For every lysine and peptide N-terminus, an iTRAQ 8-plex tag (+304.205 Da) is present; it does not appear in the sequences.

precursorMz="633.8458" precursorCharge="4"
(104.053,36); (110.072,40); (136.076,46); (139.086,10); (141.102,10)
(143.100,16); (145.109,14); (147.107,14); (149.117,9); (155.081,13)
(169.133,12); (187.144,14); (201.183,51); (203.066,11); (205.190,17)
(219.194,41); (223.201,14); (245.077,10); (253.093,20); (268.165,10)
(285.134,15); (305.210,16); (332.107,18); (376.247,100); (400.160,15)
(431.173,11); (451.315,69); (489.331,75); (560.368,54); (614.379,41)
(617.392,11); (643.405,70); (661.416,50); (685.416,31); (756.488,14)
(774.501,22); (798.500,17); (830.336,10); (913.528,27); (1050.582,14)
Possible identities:
* AIATLMSDEVFHDIAYK: very strong, 99%
Chemical formula: C101[13C]14H182N26[15N]2O33S
Calculated mass: 2531.3555 Da
Error: -0.6 ppm
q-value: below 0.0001
Neutral mass: 2531.354 Da
Residues the ladder does not order: M6-F11
Ion assignments:
- 451.315: y1 +K
- 614.379: y2 +Y
- 685.416: y3 +A
- 798.500: y4 +I
- 913.528: y5 +D
- 1050.582: y6 +H
- 376.247: b1 +A
- 489.331: b2 +I
- 560.368: b3 +A
- 661.416: b4 +T
- 774.501: b5 +L
- 643.405: b4-H2O
- 756.488: b5-H2O
- 203.066: internal-SD
- 245.077: internal-DE
- 253.093: internal-HD
- 285.134: internal-FH
- 332.107: internal-SDE
- 400.160: internal-FHD
- 431.173: internal-SDEV
- 104.053: M immonium
- 110.072: H immonium
- 136.076: Y immonium
- 305.210: intact tag

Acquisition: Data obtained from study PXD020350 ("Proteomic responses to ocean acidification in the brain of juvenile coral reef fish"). Taxonomy: Acanthochromis polyacanthus. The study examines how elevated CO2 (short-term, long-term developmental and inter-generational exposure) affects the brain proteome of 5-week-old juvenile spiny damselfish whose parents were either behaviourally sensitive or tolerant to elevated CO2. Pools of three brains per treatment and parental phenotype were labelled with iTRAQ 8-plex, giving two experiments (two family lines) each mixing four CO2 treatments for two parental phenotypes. The sample: material: whole brain; time: juvenile, 5 weeks old; extract: protein, tryptic peptides, SCX fractionated; mixed channels: control and elevated CO2 (short-term, long-term, inter-generational) for sensitive and tolerant parental phenotypes. Digested with trypsin. These spectra were measured on Q Exactive HF.